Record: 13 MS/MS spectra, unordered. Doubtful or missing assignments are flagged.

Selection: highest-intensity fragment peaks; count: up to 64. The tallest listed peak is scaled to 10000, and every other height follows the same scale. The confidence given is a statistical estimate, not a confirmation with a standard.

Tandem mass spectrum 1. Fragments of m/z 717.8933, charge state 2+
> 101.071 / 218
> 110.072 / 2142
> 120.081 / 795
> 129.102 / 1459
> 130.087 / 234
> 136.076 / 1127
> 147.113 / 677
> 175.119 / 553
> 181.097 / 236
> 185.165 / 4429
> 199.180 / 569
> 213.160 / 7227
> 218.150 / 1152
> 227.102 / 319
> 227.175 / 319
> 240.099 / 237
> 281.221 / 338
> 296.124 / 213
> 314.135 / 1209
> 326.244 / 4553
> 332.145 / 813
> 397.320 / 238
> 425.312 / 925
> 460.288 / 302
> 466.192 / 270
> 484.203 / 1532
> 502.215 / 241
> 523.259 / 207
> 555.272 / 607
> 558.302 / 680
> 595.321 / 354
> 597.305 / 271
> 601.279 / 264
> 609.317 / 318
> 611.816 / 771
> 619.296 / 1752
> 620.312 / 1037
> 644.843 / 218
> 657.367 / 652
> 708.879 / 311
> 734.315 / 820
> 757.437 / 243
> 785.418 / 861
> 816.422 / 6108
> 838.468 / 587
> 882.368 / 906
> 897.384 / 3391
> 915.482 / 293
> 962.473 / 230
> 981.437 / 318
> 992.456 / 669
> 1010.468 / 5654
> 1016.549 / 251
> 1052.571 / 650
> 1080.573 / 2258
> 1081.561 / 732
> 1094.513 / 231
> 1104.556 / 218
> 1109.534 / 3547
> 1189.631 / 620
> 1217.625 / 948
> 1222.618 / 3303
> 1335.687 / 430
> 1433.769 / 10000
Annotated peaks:
- 147.11: y1
- 218.15: y2
- 597.31: y6
- 734.32: y7
- 897.38: y8
- 1010.47: y9
- 1109.53: y10
- 555.27: y10 2+
- 1222.62: y11
- 611.82: y11 2+
- 1335.69: y12
- 213.16: b2
- 326.24: b3
- 425.31: b4
- 838.47: b7
- 1080.57: b10
- 1217.63: b11
- 609.32: b11 2+
- 644.84: b12 2+
- 129.10: y1-H2O
- 130.09: y1-NH3
- 523.26: y5-NH3
- 992.46: y9-H2O
- 185.17: a2
- 397.32: a4
- 1052.57: a10
- 1189.63: a11
- 708.88: precursor-H2O 2+
- 199.18: int LL-CO
- 227.18: int LL
- 101.07: immonium Q
- 110.07: immonium H
- 136.08: immonium Y
Likeliest peptide: VLLVLYDGGQHAK with a sodium ion in place of a proton (+21.982 Da); the site is not settled (confidence 90%)
Precursor neutral mass: 1433.772 Da

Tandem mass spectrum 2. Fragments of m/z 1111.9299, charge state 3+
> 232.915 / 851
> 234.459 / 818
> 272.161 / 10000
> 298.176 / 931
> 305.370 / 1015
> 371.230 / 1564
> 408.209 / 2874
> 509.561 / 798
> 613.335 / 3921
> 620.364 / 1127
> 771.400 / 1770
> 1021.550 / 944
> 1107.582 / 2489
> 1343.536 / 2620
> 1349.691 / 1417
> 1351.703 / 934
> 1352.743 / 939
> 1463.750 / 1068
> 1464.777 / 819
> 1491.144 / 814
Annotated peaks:
- 408.21: y4
- 620.36: y6
- 1107.58: y11
- 1349.69: y13
- 272.16: b3
- 371.23: b4
- 1351.70: b14
- 298.18: int PLS
- 613.34: int PLSPAF
Likeliest peptide: SIAVPLSPAFPAAELQYILNQSEASLLVSSSK via the M+3 peak (confidence 35%); alternatively SIAVPLSPAFPAAELQ(+0.98)YILNQSEASLLVSSSK via the M+2 peak (confidence 20%)
Precursor neutral mass: 3332.768 Da (M+3 peak)

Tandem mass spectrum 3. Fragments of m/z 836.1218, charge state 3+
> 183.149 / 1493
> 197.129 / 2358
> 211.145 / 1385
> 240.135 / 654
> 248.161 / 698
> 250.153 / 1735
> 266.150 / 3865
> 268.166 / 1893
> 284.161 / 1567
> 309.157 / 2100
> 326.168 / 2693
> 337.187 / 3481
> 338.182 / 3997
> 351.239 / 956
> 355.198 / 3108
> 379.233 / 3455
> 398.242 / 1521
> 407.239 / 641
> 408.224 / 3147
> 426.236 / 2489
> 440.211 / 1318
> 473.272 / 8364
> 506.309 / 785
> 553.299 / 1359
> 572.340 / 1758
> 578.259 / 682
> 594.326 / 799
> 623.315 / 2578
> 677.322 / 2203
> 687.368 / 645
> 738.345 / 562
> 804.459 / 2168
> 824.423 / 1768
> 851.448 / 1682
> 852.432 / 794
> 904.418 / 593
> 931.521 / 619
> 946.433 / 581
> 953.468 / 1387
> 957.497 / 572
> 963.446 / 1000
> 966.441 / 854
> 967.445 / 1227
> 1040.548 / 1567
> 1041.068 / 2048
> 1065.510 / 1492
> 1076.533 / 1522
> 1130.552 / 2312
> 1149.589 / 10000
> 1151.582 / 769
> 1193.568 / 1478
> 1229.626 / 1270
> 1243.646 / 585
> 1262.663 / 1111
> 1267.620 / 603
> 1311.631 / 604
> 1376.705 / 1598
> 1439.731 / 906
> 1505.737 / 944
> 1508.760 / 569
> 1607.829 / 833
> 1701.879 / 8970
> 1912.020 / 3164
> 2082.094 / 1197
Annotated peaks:
- 248.16: y2
- 473.27: y5
- 572.34: y6
- 687.37: y7
- 824.42: y8
- 953.47: y9
- 1149.59: y11
- 1262.66: y12
- 1376.71: y13
- 1505.74: y14
- 1701.88: y16
- 851.45: y16 2+
- 1912.02: y18
- 1040.55: y20 2+
- 268.17: b3
- 355.20: b4
- 426.24: b5
- 594.33: b7
- 804.46: b9
- 250.15: b3-H2O
- 337.19: b4-H2O
- 408.22: b5-H2O
- 398.24: a5
- 183.15: int PL-CO
- 197.13: int PV
- 211.15: int PL
- 240.14: int APA
- 266.15: int PAP
- 284.16: int PVS
- 326.17: int PVE
- 379.23: int PAPL
- 440.21: int PVEN
- 553.30: int PVENL
- 578.26: int PVEHD
- 677.32: int PVEHDV
Likeliest peptide: APVSAPAPLPVENLPVEHDVPGATK via the M+1 peak (confidence 99%)
Source protein: Uncharacterized protein (BJF96_g9514, A0A2J8DBI5)
Precursor neutral mass: 2505.344 Da (M+1 peak)
Order not fixed by the main ion series: A1-V3, P6-A7, P8-L9, P10-V11, P15-V16, P21-A23, T24-K25

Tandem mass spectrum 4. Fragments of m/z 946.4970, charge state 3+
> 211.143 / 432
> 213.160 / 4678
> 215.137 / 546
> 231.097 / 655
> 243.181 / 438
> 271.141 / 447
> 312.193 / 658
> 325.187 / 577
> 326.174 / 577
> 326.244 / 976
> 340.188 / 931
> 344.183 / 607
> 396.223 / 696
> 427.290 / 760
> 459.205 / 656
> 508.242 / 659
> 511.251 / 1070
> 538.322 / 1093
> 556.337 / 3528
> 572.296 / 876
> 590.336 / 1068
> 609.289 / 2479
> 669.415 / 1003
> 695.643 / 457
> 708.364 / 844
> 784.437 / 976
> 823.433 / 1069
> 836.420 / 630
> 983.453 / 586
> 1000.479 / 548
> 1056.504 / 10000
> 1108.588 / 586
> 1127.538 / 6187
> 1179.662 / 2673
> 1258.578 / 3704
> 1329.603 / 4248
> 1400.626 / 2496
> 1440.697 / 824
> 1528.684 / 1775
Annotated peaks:
- 508.24: y4
- 609.29: y5
- 708.36: y6
- 836.42: y7
- 1056.50: y9
- 1127.54: y10
- 213.16: b2
- 326.24: b3
- 427.29: b4
- 556.34: b5
- 669.42: b6
- 784.44: b7
- 1179.66: b11
- 538.32: b5-H2O
- 211.14: int PI
- 215.14: int IT
- 231.10: int TE
- 271.14: int QAA
- 325.19: int PIN
- 326.17: int IDP
- 344.18: int ITE
- 396.22: int PINA
Likeliest peptide: VIITEIDPINALQAAM(+15.99)AGYQVTTMEK via the M+1 peak (confidence 85%)
Source protein: Adenosylhomocysteinase (BJF96_g5168, A0A2J8F7L7)
Precursor neutral mass: 2836.469 Da (M+1 peak)
Order not fixed by the main ion series: V1-I2, P8-A11, L12-M16, G18-Y19, T23-K26

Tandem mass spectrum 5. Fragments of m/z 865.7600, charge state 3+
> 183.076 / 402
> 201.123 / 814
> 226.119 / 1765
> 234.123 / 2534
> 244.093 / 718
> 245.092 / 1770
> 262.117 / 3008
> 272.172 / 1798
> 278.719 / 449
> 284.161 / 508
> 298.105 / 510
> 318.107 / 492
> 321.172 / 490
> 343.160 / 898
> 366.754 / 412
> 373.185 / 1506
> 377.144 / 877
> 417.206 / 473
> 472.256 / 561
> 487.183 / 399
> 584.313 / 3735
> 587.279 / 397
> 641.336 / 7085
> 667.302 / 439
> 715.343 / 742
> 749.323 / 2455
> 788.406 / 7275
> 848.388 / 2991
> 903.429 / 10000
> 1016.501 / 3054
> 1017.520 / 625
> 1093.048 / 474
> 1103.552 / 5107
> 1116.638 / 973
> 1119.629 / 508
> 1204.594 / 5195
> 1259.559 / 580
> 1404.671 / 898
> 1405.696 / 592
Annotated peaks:
- 272.17: y2
- 584.31: y5
- 641.34: y6
- 321.17: y6 2+
- 788.41: y7
- 903.43: y8
- 1016.50: y9
- 1103.55: y10
- 1204.59: y11
- 262.12: b2
- 377.14: b3
- 749.32: b6
- 848.39: b7
- 245.09: b2-NH3
- 1259.56: b11-H2O
- 234.12: a2
- 201.12: int SL
- 226.12: int PQ
- 244.09: int QD
- 343.16: int VQD
- 373.19: int PQF
- 472.26: int PQFV
- 715.34: int PQFVQD
Likeliest peptide: NFDPQFVQDVSLTSIDFGPNTPR via the M+1 peak (confidence 99%)
Precursor neutral mass: 2594.258 Da (M+1 peak)
Order not fixed by the main ion series: N1-F2, P4-F6, Q8-L12, P19-T21, P22-R23

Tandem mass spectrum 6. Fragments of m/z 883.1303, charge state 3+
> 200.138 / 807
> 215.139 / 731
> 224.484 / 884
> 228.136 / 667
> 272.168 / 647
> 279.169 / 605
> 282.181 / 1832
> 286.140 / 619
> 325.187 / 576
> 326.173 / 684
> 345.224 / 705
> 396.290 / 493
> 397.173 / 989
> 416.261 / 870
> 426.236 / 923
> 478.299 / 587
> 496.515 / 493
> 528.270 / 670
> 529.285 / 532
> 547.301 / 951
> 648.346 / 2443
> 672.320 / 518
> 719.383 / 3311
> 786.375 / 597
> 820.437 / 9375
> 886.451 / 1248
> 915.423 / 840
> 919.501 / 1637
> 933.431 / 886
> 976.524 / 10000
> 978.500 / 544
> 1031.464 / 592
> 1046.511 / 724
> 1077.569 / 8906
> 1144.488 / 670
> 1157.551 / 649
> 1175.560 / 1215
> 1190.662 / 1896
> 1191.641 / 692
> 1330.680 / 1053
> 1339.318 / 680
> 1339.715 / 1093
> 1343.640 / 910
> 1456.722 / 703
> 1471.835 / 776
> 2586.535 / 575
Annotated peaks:
- 345.22: y3
- 416.26: y4
- 547.30: y5
- 648.35: y6
- 719.38: y7
- 820.44: y8
- 919.50: y9
- 976.52: y10
- 1077.57: y11
- 1190.66: y12
- 1471.84: y15
- 528.27: b5
- 672.32: b7
- 786.38: b8
- 933.43: b9
- 1046.51: b10
- 1175.56: b11
- 1343.64: b13
- 1456.72: b14
- 397.17: b4-H2O
- 915.42: b9-H2O
- 1157.55: b11-H2O
- 215.14: int LT
- 228.14: int GLG
- 282.18: int PAL
- 286.14: int DLG
Likeliest peptide: EDLGLGSNFIEPALLTGVTATMAVAR via the M+1 peak (confidence 99%)
Precursor neutral mass: 2646.369 Da (M+1 peak)
Order not fixed by the main ion series: E1-L5, G6-S7, P12-A13, V24-R26

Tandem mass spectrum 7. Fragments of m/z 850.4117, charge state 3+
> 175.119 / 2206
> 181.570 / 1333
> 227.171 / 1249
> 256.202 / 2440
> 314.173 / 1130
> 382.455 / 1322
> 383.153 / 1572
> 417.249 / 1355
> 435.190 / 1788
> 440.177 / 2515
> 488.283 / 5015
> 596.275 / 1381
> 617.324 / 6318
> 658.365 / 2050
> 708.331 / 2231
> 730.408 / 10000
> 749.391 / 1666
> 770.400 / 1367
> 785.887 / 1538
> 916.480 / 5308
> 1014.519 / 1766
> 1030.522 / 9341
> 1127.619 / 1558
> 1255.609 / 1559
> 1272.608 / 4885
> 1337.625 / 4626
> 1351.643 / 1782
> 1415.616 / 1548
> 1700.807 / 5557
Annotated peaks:
- 175.12: y1
- 417.25: y3
- 488.28: y4
- 617.32: y5
- 730.41: y6
- 916.48: y7
- 1030.52: y8
- 1272.61: y10
- 314.17: b3
- 1255.61: y10-NH3
Likeliest peptide: IAETQEAYAAEVNQNWLEAIER via the M+1 peak (confidence 45%); alternatively IAETQ(+0.98)EAYAAEVNQNWLEAIER (confidence 20%); alternatively IAETQEAYAAEVN(+0.98)QNWLEAIER (confidence 20%)
Source protein: BAR domain-containing protein (BJF96_g10184, A0A2J8F0M2)
Precursor neutral mass: 2548.213 Da (M+1 peak)

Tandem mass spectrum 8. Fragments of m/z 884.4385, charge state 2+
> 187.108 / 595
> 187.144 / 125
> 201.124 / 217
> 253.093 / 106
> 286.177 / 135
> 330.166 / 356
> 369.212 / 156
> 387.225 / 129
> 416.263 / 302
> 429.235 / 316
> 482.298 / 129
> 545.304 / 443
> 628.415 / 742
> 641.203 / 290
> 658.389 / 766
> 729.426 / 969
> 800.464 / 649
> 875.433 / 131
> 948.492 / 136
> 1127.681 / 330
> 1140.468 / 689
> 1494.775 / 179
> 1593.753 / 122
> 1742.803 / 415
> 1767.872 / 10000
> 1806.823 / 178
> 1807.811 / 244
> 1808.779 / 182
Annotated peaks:
- 628.42: y6
- 1127.68: y11
- 1494.78: y14
- 641.20: b6
- 1140.47: b11
- 1593.75: b16
- 875.43: precursor-H2O 2+
- 1767.87: precursor
Likeliest peptide: SGETEDVTIADIAVGLR with a sodium ion in place of a proton (+21.982 Da); the site is not settled (confidence 40%)
Precursor neutral mass: 1766.862 Da

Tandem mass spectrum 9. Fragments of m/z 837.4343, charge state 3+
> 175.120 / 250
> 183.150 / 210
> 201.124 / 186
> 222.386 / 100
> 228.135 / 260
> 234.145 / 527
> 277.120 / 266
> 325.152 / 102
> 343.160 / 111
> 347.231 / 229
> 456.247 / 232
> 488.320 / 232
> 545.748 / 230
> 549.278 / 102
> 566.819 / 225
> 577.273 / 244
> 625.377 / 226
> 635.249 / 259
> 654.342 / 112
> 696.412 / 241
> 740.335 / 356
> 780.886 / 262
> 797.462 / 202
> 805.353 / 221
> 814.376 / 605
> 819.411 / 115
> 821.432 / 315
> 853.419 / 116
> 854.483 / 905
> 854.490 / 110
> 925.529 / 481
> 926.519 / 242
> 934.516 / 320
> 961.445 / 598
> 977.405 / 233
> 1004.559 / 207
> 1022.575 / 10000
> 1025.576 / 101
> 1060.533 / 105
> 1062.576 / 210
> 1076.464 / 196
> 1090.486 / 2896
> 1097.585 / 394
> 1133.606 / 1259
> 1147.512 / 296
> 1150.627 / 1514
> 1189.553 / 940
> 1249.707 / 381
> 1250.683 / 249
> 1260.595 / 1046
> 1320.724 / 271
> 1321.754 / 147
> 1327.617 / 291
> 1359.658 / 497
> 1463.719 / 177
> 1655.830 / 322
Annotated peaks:
- 175.12: y1
- 488.32: y4
- 625.38: y5
- 696.41: y6
- 797.46: y7
- 854.48: y8
- 925.53: y9
- 1022.58: y10
- 1150.63: y11
- 1249.71: y12
- 1320.72: y13
- 456.25: b5
- 654.34: b7
- 814.38: b8
- 961.45: b9
- 1090.49: b10
- 1189.55: b11
- 1260.60: b12
- 1359.66: b13
- 1655.83: b16
- 1004.56: y10-H2O
- 1133.61: y11-NH3
- 566.82: y11-H2O 2+
- 183.15: a2
- 201.12: int SL
- 228.14: int VQ
- 277.12: int FE
- 343.16: int PGST
- 635.25: int PTC(+57.02)FE
Likeliest peptide: IPGSTPTC(+57.02)FEVAVQPAGTAHSLLR via the M+1 peak (confidence 98%)
Source protein: Sedoheptulose-1,7-bisphosphatase (BJF96_g708, A0A444S0G8)
Precursor neutral mass: 2509.281 Da (M+1 peak)
Order not fixed by the main ion series: I1-T5, P6-T7, S21-L23

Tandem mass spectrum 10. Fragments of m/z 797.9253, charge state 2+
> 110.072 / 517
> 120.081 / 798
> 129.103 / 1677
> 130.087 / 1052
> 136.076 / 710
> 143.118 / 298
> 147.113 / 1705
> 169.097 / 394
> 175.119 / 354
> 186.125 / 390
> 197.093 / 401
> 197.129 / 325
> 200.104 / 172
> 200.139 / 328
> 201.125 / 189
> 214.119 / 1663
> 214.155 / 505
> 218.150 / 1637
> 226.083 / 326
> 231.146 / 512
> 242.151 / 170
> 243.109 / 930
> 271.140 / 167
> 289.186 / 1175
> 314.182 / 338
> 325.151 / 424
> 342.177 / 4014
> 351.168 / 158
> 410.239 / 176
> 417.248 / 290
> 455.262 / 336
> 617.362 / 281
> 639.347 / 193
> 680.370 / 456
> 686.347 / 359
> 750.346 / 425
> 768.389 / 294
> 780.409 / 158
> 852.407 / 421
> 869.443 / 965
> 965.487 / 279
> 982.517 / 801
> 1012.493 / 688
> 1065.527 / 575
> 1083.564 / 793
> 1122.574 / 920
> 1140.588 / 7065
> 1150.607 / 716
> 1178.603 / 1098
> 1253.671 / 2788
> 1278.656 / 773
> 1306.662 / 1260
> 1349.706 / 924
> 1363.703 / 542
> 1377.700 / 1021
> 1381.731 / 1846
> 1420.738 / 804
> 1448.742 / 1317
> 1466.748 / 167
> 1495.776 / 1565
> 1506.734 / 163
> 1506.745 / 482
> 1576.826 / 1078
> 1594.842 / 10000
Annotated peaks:
- 147.11: y1
- 218.15: y2
- 289.19: y3
- 417.25: y4
- 617.36: y6
- 768.39: y7
- 869.44: y8
- 982.52: y9
- 1083.56: y10
- 1140.59: y11
- 1253.67: y12
- 1381.73: y13
- 1495.78: y14
- 214.12: b2
- 342.18: b3
- 455.26: b4
- 1065.53: b10
- 1178.60: b11
- 1306.66: b12
- 1377.70: b13
- 1448.74: b14
- 129.10: y1-H2O
- 130.09: y1-NH3
- 200.14: y2-H2O
- 201.13: y2-NH3
- 852.41: y8-NH3
- 965.49: y9-NH3
- 1122.57: y11-H2O
- 197.09: b2-NH3
- 325.15: b3-NH3
- 186.13: a2
- 314.18: a3
- 1150.61: a11
- 1349.71: a13
- 1420.74: a14
- 1594.84: precursor
- 200.10: int QA
- 214.16: int QI-CO
- 242.15: int QI
- 243.11: int NQ
- 271.14: int QAA
Likeliest peptide: VNQIGTLTESIQAAK with a sodium ion in place of a proton (+21.982 Da); the site is not settled (confidence 90%)
Source protein: Enolase (BJF96_g7533, A0A2J8FR21)
Precursor neutral mass: 1593.836 Da

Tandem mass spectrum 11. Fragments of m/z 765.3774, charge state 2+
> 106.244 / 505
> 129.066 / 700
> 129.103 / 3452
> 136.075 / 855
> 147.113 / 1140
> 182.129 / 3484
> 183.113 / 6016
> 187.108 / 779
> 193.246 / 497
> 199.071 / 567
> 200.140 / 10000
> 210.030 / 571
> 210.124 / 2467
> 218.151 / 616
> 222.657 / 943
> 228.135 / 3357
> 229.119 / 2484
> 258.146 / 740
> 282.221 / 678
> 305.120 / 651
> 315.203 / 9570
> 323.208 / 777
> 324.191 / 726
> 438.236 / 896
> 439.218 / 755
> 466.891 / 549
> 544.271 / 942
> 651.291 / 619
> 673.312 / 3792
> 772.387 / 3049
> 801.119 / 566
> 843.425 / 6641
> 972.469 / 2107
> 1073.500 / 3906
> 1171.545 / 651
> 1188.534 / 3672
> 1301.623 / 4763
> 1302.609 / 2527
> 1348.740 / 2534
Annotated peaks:
- 147.11: y1
- 218.15: y2
- 315.20: y3
- 544.27: y5
- 673.31: y6
- 772.39: y7
- 843.43: y8
- 972.47: y9
- 1073.50: y10
- 1188.53: y11
- 1301.62: y12
- 228.14: b2
- 129.10: y1-H2O
- 210.12: b2-H2O
- 323.21: b3-H2O
- 324.19: b3-NH3
- 438.24: b4-H2O
- 439.22: b4-NH3
- 200.14: a2
- 229.12: int LD
Likeliest peptide: QVLDTEAVENDPAK via the M+1 peak (confidence 99%)
Source protein: PCI domain-containing protein (BJF96_g5360, A0A2J8D104)
Precursor neutral mass: 1528.740 Da (M+1 peak)
Order not fixed by the main ion series: Q1-V2, N10-D11

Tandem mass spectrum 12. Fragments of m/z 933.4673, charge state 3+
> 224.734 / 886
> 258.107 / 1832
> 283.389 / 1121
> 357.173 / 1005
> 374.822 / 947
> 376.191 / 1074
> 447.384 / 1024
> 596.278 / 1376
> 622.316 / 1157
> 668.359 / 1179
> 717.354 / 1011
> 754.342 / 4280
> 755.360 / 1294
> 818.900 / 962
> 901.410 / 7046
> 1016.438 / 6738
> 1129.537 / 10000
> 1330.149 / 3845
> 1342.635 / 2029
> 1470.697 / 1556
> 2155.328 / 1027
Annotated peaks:
- 376.19: y4
- 596.28: y6
- 754.34: y8
- 901.41: y9
- 1016.44: y10
- 1129.54: y11
- 1342.64: y14
- 1470.70: y16
- 668.36: b7
Likeliest peptide: VSLGPDVAVTAGPYGAGGVLDFGTGYSGGR via the M+1 peak (confidence 90%)
Source protein: Ysc84 actin-binding domain-containing protein (BJF96_g4041, A0A2J8C6X9)
Precursor neutral mass: 2797.380 Da (M+1 peak)
Order not fixed by the main ion series: V1-V7, A8-Y14, G15-A16, G17-V19, G23-T24, G25-Y26, S27-R30

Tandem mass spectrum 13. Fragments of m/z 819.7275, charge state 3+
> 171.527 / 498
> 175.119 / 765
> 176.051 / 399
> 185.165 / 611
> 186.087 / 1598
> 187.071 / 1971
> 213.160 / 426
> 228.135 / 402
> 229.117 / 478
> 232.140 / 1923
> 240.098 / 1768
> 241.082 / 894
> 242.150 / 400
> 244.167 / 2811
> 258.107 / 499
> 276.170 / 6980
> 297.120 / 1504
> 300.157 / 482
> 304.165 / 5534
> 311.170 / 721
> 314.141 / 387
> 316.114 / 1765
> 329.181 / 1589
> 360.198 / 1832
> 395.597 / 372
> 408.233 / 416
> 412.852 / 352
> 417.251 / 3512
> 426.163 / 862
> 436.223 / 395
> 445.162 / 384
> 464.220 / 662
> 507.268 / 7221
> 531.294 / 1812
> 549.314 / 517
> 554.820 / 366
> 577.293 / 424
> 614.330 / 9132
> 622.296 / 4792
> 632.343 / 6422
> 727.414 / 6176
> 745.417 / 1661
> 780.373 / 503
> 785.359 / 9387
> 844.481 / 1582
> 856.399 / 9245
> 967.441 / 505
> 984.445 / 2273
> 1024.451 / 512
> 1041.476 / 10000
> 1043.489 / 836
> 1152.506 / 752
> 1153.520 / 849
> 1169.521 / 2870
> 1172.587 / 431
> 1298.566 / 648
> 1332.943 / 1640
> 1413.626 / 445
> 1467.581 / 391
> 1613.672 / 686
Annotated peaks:
- 175.12: y1
- 232.14: y2
- 360.20: y3
- 507.27: y4
- 622.30: y5
- 785.36: y6
- 856.40: y7
- 984.45: y8
- 1041.48: y9
- 1169.52: y10
- 1298.57: y11
- 1613.67: y14
- 304.17: b2
- 417.25: b3
- 531.29: b4
- 632.34: b5
- 745.42: b6
- 844.48: b7
- 967.44: y8-NH3
- 1024.45: y9-NH3
- 1152.51: y10-NH3
- 614.33: b5-H2O
- 727.41: b6-H2O
- 276.17: a2
- 185.17: int IV-CO
- 186.09: int QG
- 187.07: int EG
- 213.16: int IV
- 228.14: int LN
- 229.12: int VE
- 240.10: int EQ-H2O
- 258.11: int EQ
- 311.17: int LNT-H2O
- 316.11: int EGE
- 329.18: int LNT
- 426.16: int YDF
Likeliest peptide: (+57.02)-VFLNTIVEGEEQGQAYDFQGR (confidence 75%)
Precursor neutral mass: 2456.161 Da

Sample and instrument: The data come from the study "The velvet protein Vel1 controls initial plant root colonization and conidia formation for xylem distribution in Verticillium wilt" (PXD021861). The sample originates from Verticillium dahliae JR2. Proteins were subjected to digestion with trypsin. Note that the instrument was Q Exactive HF. Note that fragments of known charge are reported as if singly charged.